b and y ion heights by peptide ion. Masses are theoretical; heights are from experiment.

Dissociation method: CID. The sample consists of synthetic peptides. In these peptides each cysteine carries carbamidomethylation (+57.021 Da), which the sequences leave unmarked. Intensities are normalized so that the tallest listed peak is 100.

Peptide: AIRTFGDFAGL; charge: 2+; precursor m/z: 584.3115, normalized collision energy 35
185.13	1	b2
189.12	18	y2
260.16	11	y3
341.23	14	b3
381.20	1	b7++
407.23	14	y4
442.28	7	b4
454.73	11	b8++
490.25	61	b9++
492.25	4	y9++
518.76	90	b10++
522.26	4	y5
548.79	4	y10++
589.35	4	b5
646.37	7	b6
726.35	7	y7
761.39	32	b7
827.39	15	y8
908.46	43	b8
979.50	100	b9
983.49	12	y9
1036.52	28	b10

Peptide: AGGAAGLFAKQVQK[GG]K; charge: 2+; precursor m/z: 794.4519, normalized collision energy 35
257.12	2	b4
328.16	2	b5
385.18	3	b6
389.25	14	y2
472.29	2	y7++
486.77	4	b11++
498.27	9	b7
517.31	7	y3
545.82	3	y8++
600.33	6	b13++
602.36	5	y9++
616.38	11	y4
630.87	17	y10++
645.34	7	b8
666.39	100	y11++
701.91	4	y12++
716.37	7	b9
721.40	17	b14++
730.42	18	y13++
744.44	13	y5
758.93	6	y14++
844.47	4	b10
872.53	21	y6
943.57	28	y7
972.53	9	b11
1071.59	20	b12
1090.64	37	y8
1199.65	13	b13
1203.72	5	y9
1260.74	12	y10
1331.78	2	y11
1441.79	3	b14
1459.84	1	y13

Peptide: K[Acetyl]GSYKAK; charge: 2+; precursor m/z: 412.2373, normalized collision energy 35
147.11	86	y1
218.15	35	y2
228.13	78	b2
239.62	9	b4++
255.16	8	y4++
298.67	36	y5++
315.17	98	b3
327.18	47	y6++
478.23	33	b4
509.31	64	y4
596.34	85	y5
606.32	37	b5
653.36	70	y6
677.36	100	b6